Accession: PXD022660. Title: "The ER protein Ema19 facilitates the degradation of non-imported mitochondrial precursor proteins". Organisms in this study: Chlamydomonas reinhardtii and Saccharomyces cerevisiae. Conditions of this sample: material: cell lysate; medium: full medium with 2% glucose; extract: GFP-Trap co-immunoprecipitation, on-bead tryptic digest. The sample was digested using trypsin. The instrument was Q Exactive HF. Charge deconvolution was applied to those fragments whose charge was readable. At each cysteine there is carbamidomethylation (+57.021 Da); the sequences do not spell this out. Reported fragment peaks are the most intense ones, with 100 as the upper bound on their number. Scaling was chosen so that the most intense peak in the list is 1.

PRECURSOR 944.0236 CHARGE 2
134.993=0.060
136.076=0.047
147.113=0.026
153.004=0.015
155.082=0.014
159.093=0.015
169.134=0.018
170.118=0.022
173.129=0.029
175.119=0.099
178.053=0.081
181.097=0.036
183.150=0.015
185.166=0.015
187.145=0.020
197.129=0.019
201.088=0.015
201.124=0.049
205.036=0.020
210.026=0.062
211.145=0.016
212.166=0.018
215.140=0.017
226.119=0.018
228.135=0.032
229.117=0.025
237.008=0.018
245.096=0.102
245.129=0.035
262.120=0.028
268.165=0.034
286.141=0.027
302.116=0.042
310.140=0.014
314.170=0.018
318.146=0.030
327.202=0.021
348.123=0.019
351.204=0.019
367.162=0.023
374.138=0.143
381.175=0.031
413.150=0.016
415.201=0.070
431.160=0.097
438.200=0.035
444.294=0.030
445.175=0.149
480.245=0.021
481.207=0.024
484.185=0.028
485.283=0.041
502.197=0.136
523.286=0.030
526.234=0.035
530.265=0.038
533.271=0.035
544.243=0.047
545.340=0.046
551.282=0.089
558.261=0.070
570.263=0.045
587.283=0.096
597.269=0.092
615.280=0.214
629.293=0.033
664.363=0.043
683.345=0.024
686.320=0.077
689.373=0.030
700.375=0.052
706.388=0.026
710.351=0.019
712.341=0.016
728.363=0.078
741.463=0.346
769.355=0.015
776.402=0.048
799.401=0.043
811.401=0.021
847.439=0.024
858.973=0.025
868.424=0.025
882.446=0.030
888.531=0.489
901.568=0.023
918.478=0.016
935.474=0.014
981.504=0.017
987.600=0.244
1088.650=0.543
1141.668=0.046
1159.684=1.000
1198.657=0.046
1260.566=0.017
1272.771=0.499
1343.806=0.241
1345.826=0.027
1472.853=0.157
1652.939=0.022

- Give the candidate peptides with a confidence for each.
  IGPM(ox)EAIATVFPVTGLVR [high, 99%]

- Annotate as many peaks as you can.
  155.08: GP internal, 169.13: PV-CO internal, 173.13: TV-CO internal, 175.12: y1, 197.13: PV internal, 201.09: EA internal, 201.12: TV internal, 245.10: PM(ox) internal, 245.13: FP internal, 268.17: b3, 302.12: GPM(ox) internal, 314.17: EAI internal, 348.12: M(ox)EA internal, 351.20: b4-CH4SO, 374.14: PM(ox)E internal, 415.20: b4, 431.16: GPM(ox)E internal, 444.29: y4, 445.18: PM(ox)EA internal, 480.25: b5-CH4SO, 526.23: b5-H2O, 544.24: b5, 545.34: y5, 551.28: b6-CH4SO, 558.26: PM(ox)EAI internal, 587.28: a6, 597.27: b6-H2O, 615.28: b6, 629.29: PM(ox)EAIA internal, 664.36: b7-CH4SO, 700.38: a7, 710.35: b7-H2O, 728.36: b7, 741.46: y7, 799.40: b8, 858.97: y16(2+), 882.45: b9-H2O, 888.53: y8, 981.50: b10-H2O, 987.60: y9, 1088.65: y10, 1141.67: y11-H2O, 1159.68: y11, 1272.77: y12, 1343.81: y13, 1472.85: y14, 1652.94: y16-CH4SO

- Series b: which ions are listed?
  b3, b4, b5, b6, b7 and b8.

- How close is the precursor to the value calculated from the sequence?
  -0.5 ppm, based on a calculated m/z of 944.0241.